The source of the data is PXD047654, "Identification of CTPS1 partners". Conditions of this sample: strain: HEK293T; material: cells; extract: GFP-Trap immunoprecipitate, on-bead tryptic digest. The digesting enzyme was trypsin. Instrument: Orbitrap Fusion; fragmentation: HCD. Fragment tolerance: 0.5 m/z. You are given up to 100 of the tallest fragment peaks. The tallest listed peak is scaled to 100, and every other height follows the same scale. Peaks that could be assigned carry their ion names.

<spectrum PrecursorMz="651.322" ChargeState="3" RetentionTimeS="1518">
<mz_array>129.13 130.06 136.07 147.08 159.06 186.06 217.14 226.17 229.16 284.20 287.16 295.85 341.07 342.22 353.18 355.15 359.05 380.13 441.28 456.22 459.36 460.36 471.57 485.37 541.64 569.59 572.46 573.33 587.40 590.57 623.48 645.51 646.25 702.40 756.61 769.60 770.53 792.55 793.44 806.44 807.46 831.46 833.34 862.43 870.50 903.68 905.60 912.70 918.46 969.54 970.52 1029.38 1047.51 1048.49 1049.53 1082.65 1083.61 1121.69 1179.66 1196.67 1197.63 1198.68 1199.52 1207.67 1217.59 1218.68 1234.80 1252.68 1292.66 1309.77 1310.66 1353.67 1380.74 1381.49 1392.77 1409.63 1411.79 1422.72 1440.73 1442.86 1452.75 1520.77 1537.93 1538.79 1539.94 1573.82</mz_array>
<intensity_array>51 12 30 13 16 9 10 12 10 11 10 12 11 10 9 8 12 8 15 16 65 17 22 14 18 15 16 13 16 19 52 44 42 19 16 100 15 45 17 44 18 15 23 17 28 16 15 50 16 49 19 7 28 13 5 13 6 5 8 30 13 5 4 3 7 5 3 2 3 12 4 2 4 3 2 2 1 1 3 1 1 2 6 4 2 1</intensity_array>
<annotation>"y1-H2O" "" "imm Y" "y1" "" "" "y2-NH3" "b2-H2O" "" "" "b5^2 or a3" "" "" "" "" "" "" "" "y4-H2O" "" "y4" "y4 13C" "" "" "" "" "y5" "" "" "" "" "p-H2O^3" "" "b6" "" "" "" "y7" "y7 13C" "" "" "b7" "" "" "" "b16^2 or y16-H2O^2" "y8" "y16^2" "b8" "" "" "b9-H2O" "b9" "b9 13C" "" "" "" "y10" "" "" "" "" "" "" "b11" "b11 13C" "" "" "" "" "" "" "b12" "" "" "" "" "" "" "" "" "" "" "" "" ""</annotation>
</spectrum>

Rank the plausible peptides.
KDAEEEESELGYIPKSK (99%)

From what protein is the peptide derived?
YLP motif-containing protein 1 (YLPM1, P49750), residues 2028 to 2044.

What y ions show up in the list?
y1, y4, y5, y7, y8, y10 and y16.

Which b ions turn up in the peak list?
b6, b7, b8, b9, b11 and b12.